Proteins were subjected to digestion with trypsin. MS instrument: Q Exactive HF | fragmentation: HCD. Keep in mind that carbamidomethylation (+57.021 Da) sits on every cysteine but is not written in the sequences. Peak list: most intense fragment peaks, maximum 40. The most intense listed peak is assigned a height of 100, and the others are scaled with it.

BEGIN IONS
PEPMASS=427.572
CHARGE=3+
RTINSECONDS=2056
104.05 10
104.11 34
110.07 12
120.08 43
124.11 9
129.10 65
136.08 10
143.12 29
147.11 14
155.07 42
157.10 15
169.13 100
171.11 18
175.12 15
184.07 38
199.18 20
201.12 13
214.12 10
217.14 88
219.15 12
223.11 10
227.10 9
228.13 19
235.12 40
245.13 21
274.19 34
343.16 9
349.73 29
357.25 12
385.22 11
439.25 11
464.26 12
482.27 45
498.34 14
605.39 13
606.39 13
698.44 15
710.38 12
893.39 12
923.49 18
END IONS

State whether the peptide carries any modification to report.
None.

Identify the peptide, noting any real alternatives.
LMLGGVEVPHTK
Conf.: confident, 99%
Close rivals: nothing close

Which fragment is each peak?
147.11 is y1 | 385.22 is y3 | 482.27 is y4 | 710.38 is y6 | 923.49 is y9 | 245.13 is b2 | 129.10 is y1-H2O | 464.26 is y4-H2O | 217.14 is a2 | 214.12 is internal-GGV | 228.13 is internal-LGG | 343.16 is internal-GGVE | 104.05 is immonium M | 110.07 is immonium H

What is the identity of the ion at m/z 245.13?
m/z 245.13, ion b2, the first 2 residues (LM), charge 1+.

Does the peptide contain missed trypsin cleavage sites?
Count: 0.

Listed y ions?
y1, y3, y4, y6 and y9.